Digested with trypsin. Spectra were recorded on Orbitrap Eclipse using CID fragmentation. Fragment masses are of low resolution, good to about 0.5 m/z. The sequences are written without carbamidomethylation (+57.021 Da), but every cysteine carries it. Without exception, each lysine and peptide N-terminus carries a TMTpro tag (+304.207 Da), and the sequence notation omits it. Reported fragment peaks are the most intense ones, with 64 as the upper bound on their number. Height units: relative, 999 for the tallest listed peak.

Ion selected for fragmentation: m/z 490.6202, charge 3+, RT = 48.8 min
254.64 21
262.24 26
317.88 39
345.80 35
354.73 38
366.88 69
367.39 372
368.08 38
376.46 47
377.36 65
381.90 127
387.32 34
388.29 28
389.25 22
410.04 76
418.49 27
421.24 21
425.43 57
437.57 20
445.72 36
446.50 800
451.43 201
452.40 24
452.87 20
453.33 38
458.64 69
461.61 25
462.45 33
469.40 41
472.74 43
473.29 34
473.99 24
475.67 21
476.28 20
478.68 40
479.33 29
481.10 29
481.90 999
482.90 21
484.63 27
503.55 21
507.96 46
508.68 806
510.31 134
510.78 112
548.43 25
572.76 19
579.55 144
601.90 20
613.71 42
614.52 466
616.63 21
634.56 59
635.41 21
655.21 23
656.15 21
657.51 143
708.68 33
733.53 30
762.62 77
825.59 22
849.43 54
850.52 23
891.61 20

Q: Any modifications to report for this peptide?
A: No reportable modification.

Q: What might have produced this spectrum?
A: ESLQEAGK
Confidence in the match: 0.99

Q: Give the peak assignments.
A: [(451.43, "y1"), (508.68, "y2"), (579.55, "y3"), (708.68, "y4"), (634.56, "b3"), (762.62, "b4"), (381.90, "b4++"), (891.61, "b5"), (446.50, "b5++"), (481.90, "b6++"), (452.40, "y1 isotope"), (635.41, "b3 isotope")]